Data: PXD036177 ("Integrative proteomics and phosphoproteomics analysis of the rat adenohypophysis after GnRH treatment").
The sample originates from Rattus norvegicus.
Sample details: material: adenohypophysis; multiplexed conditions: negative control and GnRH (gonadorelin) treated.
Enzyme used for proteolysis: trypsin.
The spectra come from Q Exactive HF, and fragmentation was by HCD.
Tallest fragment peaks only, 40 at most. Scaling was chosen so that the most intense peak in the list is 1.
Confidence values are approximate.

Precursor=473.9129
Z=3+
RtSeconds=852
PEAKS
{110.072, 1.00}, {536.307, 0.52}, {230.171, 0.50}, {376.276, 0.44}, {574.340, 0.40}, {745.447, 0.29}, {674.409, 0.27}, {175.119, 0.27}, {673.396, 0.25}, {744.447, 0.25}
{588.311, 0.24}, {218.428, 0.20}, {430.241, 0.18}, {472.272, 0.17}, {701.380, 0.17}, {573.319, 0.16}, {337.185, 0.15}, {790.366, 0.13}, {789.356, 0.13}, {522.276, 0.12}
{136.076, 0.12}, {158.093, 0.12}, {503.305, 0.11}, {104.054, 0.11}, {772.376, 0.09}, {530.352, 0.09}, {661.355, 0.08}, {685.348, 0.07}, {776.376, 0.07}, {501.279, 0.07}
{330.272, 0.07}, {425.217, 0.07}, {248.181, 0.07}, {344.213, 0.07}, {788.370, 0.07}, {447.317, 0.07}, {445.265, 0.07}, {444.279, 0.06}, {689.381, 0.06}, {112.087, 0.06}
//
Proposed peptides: {"(tmt)-GASQAGMSAPGTR": 0.99}
Formula: C54[13C]4H99N18[15N]O20S
Precursor mass error: +2.1 ppm
Explained intensity: 27%
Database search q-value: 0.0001
Observed mass: 1418.717 Da
Residues the ladder does not order: G1-S3, P10-T12
Ions assigned: 230.171 cleaved tag, 175.119 y1, 588.311 y6, 430.241 y4, 701.380 b6, 573.319 b4, 158.093 y1-NH3, 104.054 imm(M), 776.376 y8, 501.279 y5, 445.265 b3, 112.087 imm(R-NH3)